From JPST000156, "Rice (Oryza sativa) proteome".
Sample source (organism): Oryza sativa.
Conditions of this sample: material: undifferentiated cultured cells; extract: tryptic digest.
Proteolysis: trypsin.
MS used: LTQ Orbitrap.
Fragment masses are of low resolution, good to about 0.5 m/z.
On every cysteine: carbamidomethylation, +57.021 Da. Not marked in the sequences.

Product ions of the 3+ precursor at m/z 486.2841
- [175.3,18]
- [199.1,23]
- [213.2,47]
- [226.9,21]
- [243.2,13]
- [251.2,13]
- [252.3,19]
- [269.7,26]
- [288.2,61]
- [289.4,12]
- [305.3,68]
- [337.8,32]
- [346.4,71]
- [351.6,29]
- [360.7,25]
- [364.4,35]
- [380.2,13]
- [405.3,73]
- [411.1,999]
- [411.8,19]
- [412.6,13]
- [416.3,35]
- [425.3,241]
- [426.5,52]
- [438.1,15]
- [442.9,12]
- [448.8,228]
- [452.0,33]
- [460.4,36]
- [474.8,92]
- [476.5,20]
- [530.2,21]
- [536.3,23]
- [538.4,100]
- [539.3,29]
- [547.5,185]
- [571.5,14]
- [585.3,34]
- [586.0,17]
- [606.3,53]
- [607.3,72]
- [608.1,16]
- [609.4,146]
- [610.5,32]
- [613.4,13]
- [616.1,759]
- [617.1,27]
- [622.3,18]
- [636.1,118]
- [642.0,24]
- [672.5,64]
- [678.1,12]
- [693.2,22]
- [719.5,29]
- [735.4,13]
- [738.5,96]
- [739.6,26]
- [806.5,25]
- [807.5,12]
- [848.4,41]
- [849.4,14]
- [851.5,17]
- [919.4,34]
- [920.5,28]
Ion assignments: {"y2 +IR": 288.2, "y3 +H": 425.3, "y4 +L": 538.4, "y5 +A": 609.4, "y6 +E": 738.5, "y9++ +NQL": 547.5, "y10++ +H": 616.1, "y10+++": 411.1, "y11++ +L": 672.5, "y11+++": 448.8, "b3 +ILH": 364.4, "b5 +NQ": 606.3, "b6 +L": 719.5, "b7 +E": 848.4, "b8 +A": 919.4, "b10++ +LH": 585.3, "b11++ +I": 642.0, "y4 13C": 539.3, "y5 13C": 610.5, "y6 13C": 739.6, "b7 13C": 849.4}
Putative IDs: {"ILHNQLEALHIR": "very high"}
Modifications: none
Calculated mass: 1455.8310 Da
Explained intensity: 71%
Bond coverage: 10 of 11
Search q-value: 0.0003
Source protein: Uncharacterized protein (OsJ_08332, B9F2X6)
Organism: Oryza sativa
Order not shown by the fragments: N4-Q5